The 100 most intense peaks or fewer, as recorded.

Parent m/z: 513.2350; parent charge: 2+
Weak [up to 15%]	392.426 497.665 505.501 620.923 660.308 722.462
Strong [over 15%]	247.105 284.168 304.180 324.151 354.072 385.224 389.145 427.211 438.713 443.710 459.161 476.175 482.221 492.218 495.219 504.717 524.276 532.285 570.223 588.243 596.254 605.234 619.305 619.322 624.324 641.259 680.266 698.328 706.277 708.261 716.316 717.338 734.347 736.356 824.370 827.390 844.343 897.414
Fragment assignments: 284.17 is y2 | 385.22 is y3 | 389.15 is b3-H2O | 476.18 is b4-H2O | 504.72 is p-NH3^2 | 532.29 is y4 | 619.32 is y5 | 641.26 is b5 | 734.35 is y6 | 897.41 is y7
Sequence: QYDSFTHK (0.99)
Formula: C46H64N12O15 | Precursor mass error: -5.8 ppm | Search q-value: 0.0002 | From protein: Transmembrane emp24 protein transport domain containing 3 (TMED3, A2VDW4) | Precursor neutral mass: 1024.455 Da | Stretches of unproven order: H7-K8

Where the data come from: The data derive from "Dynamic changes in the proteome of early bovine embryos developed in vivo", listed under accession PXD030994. The sample was taken from Bos taurus. Proteins were digested with trypsin. Note that the instrument was timsTOF Pro.